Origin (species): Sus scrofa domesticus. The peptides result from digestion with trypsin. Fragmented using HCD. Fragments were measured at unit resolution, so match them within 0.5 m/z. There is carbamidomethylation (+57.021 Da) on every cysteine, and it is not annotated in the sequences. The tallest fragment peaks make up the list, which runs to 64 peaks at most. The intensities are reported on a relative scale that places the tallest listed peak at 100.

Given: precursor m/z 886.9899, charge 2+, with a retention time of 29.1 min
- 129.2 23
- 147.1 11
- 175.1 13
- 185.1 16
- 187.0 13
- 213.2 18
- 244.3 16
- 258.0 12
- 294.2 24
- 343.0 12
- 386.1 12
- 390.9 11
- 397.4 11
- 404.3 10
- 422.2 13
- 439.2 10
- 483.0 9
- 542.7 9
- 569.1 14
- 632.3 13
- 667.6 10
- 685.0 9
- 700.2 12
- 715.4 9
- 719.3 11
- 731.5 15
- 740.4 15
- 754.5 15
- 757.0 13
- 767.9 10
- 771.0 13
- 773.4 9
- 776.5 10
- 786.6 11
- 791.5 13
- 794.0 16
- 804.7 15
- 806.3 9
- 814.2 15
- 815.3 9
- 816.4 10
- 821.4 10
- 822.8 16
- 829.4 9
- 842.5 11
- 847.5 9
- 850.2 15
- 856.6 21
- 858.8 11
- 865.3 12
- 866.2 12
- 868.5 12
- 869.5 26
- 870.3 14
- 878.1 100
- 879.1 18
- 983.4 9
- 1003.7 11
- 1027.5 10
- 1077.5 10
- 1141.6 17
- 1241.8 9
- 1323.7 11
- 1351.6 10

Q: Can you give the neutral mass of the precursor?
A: Applying (m/z − 1.00728) × 2 yields 1771.965 Da.

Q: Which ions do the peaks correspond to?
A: 147.1 -> y_1, 294.2 -> y_2, 422.2 -> y_3, 632.3 -> y_5, 1003.7 -> y_8, 794.0 -> y_13++, 187.0 -> b_2, 258.0 -> b_3, 386.1 -> b_4, 1027.5 -> b_9, 1141.6 -> b_10, 1351.6 -> b_12, 129.2 -> y_1-H2O, 404.3 -> y_3-H2O, 878.1 -> p-H2O++

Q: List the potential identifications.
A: VSAQEVRKENPLQFK
Confidence in the match: 99%

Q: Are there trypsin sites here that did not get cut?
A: Yes, 2; the enzyme did not cut after R7 and K8.